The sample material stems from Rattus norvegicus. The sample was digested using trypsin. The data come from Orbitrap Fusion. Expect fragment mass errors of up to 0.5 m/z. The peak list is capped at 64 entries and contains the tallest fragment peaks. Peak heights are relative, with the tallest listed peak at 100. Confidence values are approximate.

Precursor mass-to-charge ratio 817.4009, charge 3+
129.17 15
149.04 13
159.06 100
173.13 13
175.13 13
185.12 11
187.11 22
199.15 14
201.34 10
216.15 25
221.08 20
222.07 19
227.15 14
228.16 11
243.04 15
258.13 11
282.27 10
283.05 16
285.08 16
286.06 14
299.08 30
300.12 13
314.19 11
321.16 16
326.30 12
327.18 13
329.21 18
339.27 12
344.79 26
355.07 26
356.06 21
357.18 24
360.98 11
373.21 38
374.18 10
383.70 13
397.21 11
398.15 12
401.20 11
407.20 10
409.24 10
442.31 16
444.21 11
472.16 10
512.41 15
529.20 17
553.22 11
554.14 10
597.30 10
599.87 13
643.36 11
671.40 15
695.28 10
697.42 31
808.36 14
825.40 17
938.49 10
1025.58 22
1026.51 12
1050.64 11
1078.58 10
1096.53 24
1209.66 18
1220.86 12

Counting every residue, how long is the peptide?
Peptide length = 22 residues.

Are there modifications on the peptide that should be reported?
Yes. To be listed: carbamidomethylation on C18.

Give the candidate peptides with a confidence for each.
DAWVQAIESQILASLQSC[Carbamidomethyl]ESSK
Posterior probability: 99%
Other candidates: none close

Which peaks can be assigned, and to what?
Imm-W: 159.06
b3: 373.21
y6: 697.42
y2-H2O: 216.15
y10: 1096.53
b2: 187.11
y9: 1025.58
y11: 1209.66
y7: 825.40
y3: 321.16
b6: 671.40
y1-H2O: 129.17
y7-NH3: 808.36
y9 isotope: 1026.51
a6: 643.36
y8: 938.49
y10-H2O: 1078.58
b3 isotope: 374.18

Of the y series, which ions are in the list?
y3, y6, y7, y8, y9, y10 and y11.

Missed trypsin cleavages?
No missed cleavages.

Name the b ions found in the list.
b2, b3 and b6.

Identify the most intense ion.
mz=159.06; ion=Imm-W; description=the immonium ion of tryptophan